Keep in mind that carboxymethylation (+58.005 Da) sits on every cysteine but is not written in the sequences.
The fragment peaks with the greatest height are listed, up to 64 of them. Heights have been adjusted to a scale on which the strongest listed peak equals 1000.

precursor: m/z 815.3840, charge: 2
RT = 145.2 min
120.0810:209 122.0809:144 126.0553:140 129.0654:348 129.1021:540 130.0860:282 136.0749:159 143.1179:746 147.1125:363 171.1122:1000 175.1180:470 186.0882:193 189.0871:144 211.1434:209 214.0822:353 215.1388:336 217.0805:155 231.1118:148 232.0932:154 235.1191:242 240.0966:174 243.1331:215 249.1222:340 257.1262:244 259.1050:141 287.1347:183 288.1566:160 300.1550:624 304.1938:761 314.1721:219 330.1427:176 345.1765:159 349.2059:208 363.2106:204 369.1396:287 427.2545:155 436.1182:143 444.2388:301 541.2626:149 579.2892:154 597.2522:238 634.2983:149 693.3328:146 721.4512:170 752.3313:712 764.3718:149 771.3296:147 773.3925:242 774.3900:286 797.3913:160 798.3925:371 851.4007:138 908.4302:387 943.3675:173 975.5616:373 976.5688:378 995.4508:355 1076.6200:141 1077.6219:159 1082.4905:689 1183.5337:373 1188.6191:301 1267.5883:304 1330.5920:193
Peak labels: 147.1125: y1, 349.2059: y3, 579.2892: y5, 693.3328: y6, 764.3718: y7, 851.4007: y8, 908.4302: y9, 995.4508: y10, 1082.4905: y11, 1183.5337: y12, 1330.5920: y13, 171.1122: b2, 300.1550: b3, 129.1021: y1-H2O, 130.0860: y1-NH3, 143.1179: a2, 287.1347: int. ANT, 120.0810: immonium F
Hits: {"GLEFTSSGSANTETTK": 0.99}
Modifications: none
Elemental formula: C67H108N18O29
Calculated mass: 1628.7530 Da
Intensity explained: 37%
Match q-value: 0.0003
Precursor neutral mass: 1628.753 Da

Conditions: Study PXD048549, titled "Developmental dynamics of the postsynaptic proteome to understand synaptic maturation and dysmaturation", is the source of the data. The study covers Callithrix jacchus and Mus musculus. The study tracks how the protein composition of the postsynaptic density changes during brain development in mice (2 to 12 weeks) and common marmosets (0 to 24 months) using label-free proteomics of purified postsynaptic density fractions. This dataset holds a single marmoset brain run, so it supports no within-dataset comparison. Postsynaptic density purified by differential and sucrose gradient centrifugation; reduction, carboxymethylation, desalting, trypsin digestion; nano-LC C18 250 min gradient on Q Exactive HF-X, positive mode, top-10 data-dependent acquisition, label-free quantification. Conditions of this sample: health: normal; time: adult; extract: postsynaptic density fraction. Proteins were digested with trypsin. Precursors were fragmented using HCD; instrument: Q Exactive HF-X.